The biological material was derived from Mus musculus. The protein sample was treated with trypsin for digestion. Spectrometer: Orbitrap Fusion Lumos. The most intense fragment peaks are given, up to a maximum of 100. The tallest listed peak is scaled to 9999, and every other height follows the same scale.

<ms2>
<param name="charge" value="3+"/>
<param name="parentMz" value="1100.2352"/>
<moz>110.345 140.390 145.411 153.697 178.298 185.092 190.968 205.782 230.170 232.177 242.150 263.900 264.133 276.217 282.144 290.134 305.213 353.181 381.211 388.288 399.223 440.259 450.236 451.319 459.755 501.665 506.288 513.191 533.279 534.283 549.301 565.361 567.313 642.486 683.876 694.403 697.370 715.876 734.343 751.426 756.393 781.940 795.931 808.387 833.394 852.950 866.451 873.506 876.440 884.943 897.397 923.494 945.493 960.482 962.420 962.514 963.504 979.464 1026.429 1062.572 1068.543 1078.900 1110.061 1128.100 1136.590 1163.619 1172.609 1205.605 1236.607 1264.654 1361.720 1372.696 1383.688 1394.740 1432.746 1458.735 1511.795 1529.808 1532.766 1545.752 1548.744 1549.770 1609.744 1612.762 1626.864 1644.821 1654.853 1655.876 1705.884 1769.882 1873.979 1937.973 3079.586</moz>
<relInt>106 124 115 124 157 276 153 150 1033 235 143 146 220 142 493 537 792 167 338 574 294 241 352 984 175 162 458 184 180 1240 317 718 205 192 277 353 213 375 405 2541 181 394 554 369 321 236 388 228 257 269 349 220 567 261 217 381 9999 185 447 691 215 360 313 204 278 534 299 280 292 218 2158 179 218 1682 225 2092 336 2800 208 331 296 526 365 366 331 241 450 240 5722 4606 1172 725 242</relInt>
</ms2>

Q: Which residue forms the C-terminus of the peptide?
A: Lysine, K.

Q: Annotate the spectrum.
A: 451.319: y1 +K(+304.21) | 565.361: y2 +N | 694.403: y3 +E | 751.426: y4 +G | 866.451: y5 +D | 963.504: y6 +P | 1062.572: y7 +V | 1163.619: y8 +T | 1361.720: y10 +PT | 1432.746: y11 +A | 1529.808: y12 +P | 1644.821: y13 +D | 534.283: b3 +(+304.21)-GGD | 897.397: b6 +M(+15.99)SE | 1026.429: b7 +E | 1458.735: b8 +K(+304.21) | 1654.853: b10 +PV | 1769.882: b11 +D | 1937.973: b13 +PA | 1068.543: b15 2+ +PT | 945.493: y6-H2O | 1511.795: y12-H2O | 833.394: b6-CH4SO | 1394.740: b8-CH4SO | 1705.884: b11-CH4SO | 876.440: b11-H2O 2+ | 1873.979: b13-CH4SO | 960.482: b13-H2O 2+ | 1110.061: b16-H2O 2+ | 506.288: a3 | 1626.864: a10 | 1078.900: parent-CH4SO 3+ | 399.223: internal PTTV | 513.191: internal PDGEN | 567.313: internal PAPTTV | 305.213: intact tag

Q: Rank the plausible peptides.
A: (+304.21)-GGDM(+15.99)SEEK(+304.21)PVDPAPTTVPDGENK(+304.21) (confidence 0.99)